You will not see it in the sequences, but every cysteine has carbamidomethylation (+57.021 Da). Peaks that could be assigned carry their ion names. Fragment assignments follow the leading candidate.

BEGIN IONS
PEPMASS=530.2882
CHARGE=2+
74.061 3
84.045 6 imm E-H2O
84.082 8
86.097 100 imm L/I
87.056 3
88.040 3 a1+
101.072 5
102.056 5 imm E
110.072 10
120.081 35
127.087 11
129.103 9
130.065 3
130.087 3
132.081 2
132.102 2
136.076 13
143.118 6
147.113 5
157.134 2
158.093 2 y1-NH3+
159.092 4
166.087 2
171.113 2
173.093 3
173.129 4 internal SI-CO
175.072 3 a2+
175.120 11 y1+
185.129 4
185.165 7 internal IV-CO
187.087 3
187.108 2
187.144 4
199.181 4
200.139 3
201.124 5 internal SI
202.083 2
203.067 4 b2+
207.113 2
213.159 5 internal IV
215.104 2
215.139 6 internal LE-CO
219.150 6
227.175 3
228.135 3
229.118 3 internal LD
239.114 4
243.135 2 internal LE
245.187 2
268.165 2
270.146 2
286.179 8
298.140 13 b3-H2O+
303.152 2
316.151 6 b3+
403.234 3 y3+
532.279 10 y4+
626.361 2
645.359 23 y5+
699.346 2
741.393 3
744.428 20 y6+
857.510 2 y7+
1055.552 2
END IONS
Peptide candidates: {"DSIVLELDR": "high, 99%"}
Modifications: none
Precursor mass error: +1.0 ppm
Explained intensity: 55%
Bond coverage: 6 of 8
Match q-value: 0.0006
Protein match: Coatomer subunit epsilon (Cope, O89079)
Protein positions: 98-106
Species: Mus musculus

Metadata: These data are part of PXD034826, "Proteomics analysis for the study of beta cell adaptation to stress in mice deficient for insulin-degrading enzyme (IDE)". This one is from Mus musculus. Recorded for this sample: strain: NOD; material: pancreatic islets. Proteins were digested with trypsin. Analysis was carried out on timsTOF. Fragments with a clear isotope pattern were recalculated as singly charged ions.